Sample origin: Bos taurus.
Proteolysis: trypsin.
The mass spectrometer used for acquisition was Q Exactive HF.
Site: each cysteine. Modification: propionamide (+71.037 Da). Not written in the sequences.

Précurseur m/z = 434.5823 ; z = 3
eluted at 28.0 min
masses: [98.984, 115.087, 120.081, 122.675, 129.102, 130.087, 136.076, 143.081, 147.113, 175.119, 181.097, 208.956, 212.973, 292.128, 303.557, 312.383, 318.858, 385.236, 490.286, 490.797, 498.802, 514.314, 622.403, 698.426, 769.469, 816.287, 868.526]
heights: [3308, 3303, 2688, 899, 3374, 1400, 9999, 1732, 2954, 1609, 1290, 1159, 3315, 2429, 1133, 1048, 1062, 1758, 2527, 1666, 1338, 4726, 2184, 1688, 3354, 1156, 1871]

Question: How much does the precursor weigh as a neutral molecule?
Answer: 1300.725 Da; that is (m/z − 1.00728) times 3.

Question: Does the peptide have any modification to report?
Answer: No modification to report.

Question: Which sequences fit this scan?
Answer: AAYQVAALPKGGR
Match probability: 0.99

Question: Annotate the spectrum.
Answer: 175.119 = y1 | 514.314 = y5 | 698.426 = y7 | 769.469 = y8 | 385.236 = y8 2+ | 868.526 = y9 | 498.802 = y10 2+ | 143.081 = b2 | 490.286 = y10-NH3 2+ | 115.087 = a2 | 292.128 = int(YQ) | 136.076 = Y immonium

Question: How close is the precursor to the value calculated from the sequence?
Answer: The mass error is -0.1 ppm, as the calculated m/z is 434.5823.

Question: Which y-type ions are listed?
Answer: y1, y5, y7, y8, y9 and y10.